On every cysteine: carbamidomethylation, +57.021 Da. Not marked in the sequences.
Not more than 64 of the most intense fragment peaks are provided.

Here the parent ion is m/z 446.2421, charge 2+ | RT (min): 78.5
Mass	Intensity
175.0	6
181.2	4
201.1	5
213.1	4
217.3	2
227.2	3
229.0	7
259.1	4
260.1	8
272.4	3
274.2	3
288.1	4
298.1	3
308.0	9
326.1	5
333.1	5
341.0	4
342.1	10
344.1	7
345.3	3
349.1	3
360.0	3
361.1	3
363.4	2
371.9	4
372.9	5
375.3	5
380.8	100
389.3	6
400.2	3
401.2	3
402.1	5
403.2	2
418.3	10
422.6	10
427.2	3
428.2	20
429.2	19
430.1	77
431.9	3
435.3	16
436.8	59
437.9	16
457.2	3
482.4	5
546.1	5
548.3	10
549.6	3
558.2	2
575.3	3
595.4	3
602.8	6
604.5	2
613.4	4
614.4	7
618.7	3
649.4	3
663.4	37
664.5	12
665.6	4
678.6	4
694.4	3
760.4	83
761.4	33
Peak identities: {"y(2)": 288.1, "y(3)": 435.3, "y(4)": 548.3, "y(5)": 663.4, "y(6)": 760.4, "y(6)++": 380.8, "b(2)": 229.0, "b(3)": 344.1, "b(4)": 457.2, "y(3)-NH3": 418.3, "b(3)-H2O": 326.1, "a(2)": 201.1, "precursor-H2O++": 436.8, "y(5) isotope": 664.5, "y(6) isotope": 761.4}
Suggested sequence: MPDLFLR
ID confidence: 98%
PTMs: none; Formula: C41H66N10O10S; Precursor error: +1.4 ppm; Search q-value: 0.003; Organism: Myxococcus xanthus; Order taken from the database: L6-R7

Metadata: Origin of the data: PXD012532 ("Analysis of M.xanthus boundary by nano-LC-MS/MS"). Sample species: Myxococcus xanthus DK 1622. Conditions of this sample: strain: DK1622; material: colony cells from interaction zone; medium: CTT agar (1.5%); pairing: wild type with wild type (non-boundary); genotype: wild type. Enzyme used for proteolysis: trypsin. MS2 spectra: CID, acquired on LTQ Orbitrap Velos. Fragment masses are of low resolution, good to about 0.5 m/z.